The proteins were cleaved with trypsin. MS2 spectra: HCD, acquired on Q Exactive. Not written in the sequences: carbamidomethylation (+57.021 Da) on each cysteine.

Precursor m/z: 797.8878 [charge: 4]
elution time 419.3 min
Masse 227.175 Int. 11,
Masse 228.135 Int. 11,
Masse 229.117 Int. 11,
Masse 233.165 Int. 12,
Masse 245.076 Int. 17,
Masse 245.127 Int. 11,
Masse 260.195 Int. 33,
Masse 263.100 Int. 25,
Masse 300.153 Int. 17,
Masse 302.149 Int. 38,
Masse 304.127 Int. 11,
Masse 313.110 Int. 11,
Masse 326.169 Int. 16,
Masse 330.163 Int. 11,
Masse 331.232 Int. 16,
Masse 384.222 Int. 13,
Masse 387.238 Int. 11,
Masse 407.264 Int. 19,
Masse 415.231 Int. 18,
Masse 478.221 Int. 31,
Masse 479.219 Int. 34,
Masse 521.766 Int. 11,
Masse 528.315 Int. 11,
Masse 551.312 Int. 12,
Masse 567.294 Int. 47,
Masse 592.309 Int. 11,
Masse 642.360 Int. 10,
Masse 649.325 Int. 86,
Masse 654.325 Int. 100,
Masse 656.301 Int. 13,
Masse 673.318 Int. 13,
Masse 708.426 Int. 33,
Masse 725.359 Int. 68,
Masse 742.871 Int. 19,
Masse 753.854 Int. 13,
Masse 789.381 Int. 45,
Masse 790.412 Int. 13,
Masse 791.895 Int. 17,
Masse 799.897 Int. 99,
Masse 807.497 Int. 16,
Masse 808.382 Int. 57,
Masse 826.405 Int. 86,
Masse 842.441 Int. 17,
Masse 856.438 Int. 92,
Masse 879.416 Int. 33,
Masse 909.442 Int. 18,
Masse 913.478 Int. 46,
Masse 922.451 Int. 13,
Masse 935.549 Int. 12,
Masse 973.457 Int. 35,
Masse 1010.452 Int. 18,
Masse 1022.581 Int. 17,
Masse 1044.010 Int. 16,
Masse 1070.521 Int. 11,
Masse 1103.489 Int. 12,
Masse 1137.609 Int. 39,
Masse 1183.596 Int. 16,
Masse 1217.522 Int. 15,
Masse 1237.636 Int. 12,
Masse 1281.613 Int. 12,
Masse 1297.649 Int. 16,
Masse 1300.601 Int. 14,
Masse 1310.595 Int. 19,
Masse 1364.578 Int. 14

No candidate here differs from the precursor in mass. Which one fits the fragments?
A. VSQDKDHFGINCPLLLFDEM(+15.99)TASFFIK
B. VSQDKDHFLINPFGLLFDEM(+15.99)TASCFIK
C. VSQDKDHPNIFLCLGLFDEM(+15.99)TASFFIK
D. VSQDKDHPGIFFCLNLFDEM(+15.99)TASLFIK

B, that is, VSQDKDHFLINPFGLLFDEM(+15.99)TASCFIK. b and y ions matched: 4 for A, 18 for B, 4 for C and 4 for D.

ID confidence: 99%
Interpreted peaks: 654.325 (y5) | 799.897 (b14++) | 856.438 (b15++) | 826.405 (y7) | 649.325 (b11++) | 725.359 (y6) | 567.294 (y4) | 302.149 (int PFG) | 973.457 (y8) | 479.219 (b8++) | 260.195 (y2) | 478.221 (y8-H2O++) | 263.100 (int FD) | 407.264 (y3) | 909.442 (y8-CH4SO) | 415.231 (int PFGL) | 245.076 (int DE) | 1044.010 (b18++) | 1297.649 (b11) | 1183.596 (b10) | 1217.522 (y10) | 1364.578 (y11) | 673.318 (b6) | 528.315 (int PFGLL) | 1070.521 (b9) | 227.175 (int LI) | 245.127 (int PF) | 592.309 (b10++) | 228.135 (int IN)
Further peaks fit a co-eluting peptide: LADLMEEHLEELATIETLDSGAVYTLALK (4+), giving 300.153 (b3) | 331.232 (y3) | 708.426 (y6) | 807.497 (y7) | 935.549 (y9) | 1022.581 (y10) | 1137.609 (y11) | 1310.595 (b11)